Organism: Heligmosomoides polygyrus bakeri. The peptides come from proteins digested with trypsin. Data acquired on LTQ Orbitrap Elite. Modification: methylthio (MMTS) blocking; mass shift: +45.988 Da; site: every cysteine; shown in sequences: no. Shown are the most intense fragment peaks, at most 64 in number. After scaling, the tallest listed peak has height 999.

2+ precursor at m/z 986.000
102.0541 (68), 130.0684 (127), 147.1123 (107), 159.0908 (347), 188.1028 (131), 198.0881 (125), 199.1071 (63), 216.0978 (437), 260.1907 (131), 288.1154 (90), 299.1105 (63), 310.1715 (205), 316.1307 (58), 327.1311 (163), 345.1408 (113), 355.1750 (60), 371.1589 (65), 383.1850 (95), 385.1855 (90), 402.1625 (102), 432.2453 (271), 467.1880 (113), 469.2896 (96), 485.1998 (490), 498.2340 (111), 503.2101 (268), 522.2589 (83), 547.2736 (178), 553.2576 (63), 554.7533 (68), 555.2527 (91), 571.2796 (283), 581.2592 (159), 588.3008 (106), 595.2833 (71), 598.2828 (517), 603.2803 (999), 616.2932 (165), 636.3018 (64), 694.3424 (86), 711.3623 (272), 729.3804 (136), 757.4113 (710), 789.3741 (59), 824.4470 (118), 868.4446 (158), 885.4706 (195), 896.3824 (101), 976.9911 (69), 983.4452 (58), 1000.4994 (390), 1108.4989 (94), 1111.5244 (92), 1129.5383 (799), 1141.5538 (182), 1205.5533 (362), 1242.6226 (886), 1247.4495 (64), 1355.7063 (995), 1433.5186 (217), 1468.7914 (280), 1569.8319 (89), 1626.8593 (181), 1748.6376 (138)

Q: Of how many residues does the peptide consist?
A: It has 18 residues.

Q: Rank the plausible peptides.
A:
#1 NTEGTILLEDQPLDGDLK (99%)

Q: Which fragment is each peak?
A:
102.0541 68 imm. E
130.0684 127 n/a
147.1123 107 y1
159.0908 347 n/a
188.1028 131 a2
198.0881 125 b2-H2O
199.1071 63 n/a
216.0978 437 b2
260.1907 131 n/a
288.1154 90 n/a
299.1105 63 n/a
310.1715 205 n/a
316.1307 58 n/a
327.1311 163 b3-H2O
345.1408 113 b3
355.1750 60 n/a
371.1589 65 n/a
383.1850 95 n/a
385.1855 90 n/a
402.1625 102 b4
432.2453 271 y4
467.1880 113 n/a
469.2896 96 n/a
485.1998 490 b5-H2O
498.2340 111 n/a
503.2101 268 b5
522.2589 83 n/a
547.2736 178 y5
553.2576 63 n/a
554.7533 68 n/a
555.2527 91 n/a
571.2796 283 n/a
581.2592 159 n/a
588.3008 106 a6
595.2833 71 n/a
598.2828 517 b6-H2O
603.2803 999 n/a
616.2932 165 b6
636.3018 64 n/a
694.3424 86 n/a
711.3623 272 b7-H2O
729.3804 136 b7
757.4113 710 y7
789.3741 59 n/a
824.4470 118 b8-H2O
868.4446 158 y8-NH3
885.4706 195 y8
896.3824 101 n/a
976.9911 69 p-H2O^2
983.4452 58 n/a
1000.4994 390 y9
1108.4989 94 n/a
1111.5244 92 y10-H2O
1129.5383 799 y10
1141.5538 182 n/a
1205.5533 362 n/a
1242.6226 886 y11
1247.4495 64 n/a
1355.7063 995 y12
1433.5186 217 n/a
1468.7914 280 y13
1569.8319 89 y14
1626.8593 181 y15
1748.6376 138 n/a